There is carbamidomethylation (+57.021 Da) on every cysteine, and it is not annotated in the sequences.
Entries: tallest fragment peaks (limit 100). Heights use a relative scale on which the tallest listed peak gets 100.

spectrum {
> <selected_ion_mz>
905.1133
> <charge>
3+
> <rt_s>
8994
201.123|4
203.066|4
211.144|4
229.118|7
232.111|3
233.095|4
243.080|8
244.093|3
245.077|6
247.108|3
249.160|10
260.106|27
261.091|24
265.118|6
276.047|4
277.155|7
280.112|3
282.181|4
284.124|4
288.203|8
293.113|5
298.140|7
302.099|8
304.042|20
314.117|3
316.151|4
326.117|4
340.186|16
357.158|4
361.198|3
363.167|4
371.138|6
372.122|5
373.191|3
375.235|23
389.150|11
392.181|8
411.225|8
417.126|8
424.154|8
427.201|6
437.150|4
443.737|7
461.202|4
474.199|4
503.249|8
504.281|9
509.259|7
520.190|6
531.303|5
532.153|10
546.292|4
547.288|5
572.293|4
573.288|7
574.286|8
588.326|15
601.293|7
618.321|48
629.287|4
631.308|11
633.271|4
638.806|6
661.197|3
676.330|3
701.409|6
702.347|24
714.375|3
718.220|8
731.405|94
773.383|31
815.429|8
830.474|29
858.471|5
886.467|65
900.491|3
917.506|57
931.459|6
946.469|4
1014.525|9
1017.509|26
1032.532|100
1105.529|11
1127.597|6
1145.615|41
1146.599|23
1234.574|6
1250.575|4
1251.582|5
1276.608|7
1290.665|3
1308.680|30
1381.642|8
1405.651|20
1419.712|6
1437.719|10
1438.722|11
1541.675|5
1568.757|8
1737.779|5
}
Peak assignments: 288.203 = y2, 375.235 = y3, 504.281 = y4, 618.321 = y5, 731.405 = y6, 830.474 = y7, 917.506 = y8, 1032.532 = y9, 1145.615 = y10, 1308.680 = y11, 1437.719 = y12, 1568.757 = y13, 282.181 = b3, 411.225 = b4, 574.286 = b5, 702.347 = b6, 773.383 = b7, 886.467 = b8, 1017.509 = b9, 1276.608 = b11, 1405.651 = b12, 601.293 = y5-NH3, 714.375 = y6-NH3, 1014.525 = y9-H2O, 1127.597 = y10-H2O, 1290.665 = y11-H2O, 1419.712 = y12-H2O, 546.292 = a5, 858.471 = a8, 201.123 = int(SL), 203.066 = int(DS), 211.144 = int(PI), 229.118 = int(LD), 232.111 = int(MQ-CO), 233.095 = int(ME-CO), 243.080 = int(ME-H2O), 244.093 = int(NE), 249.160 = int(YL-CO), 260.106 = int(MQ), 261.091 = int(ME), 265.118 = int(EY-CO), 277.155 = int(YL), 293.113 = int(EY), 298.140 = int(LDS-H2O), 316.151 = int(LDS), 340.186 = int(PIE), 363.167 = int(YQA), 371.138 = int(QME-H2O), 373.191 = int(LMQ), 389.150 = int(QME), 392.181 = int(YLD), 424.154 = int(MEY), 503.249 = int(PIEY), 520.190 = int(MQME), 631.308 = int(PIEYQ), 1438.722 = y12 13C
Match: APIEYQALMQMEYLDSVINESLR
Probability correct: 99%
Other contenders: none
Mods: none; Precursor mass error: +1.5 ppm; Explained intensity: 77%; Cleavages seen: 19 of 22; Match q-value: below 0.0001; Order taken from the database: A1-I3, L22-R23

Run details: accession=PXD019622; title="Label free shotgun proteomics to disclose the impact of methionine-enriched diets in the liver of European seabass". The origin of the sample is Dicentrarchus labrax. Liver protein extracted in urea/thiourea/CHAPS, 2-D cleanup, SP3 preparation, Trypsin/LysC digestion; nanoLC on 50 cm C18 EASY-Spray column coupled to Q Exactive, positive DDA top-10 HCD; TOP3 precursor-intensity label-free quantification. Sample details: material: liver; time: 85 days of feeding. Digestion protease: trypsin. The measurements were made on Q Exactive.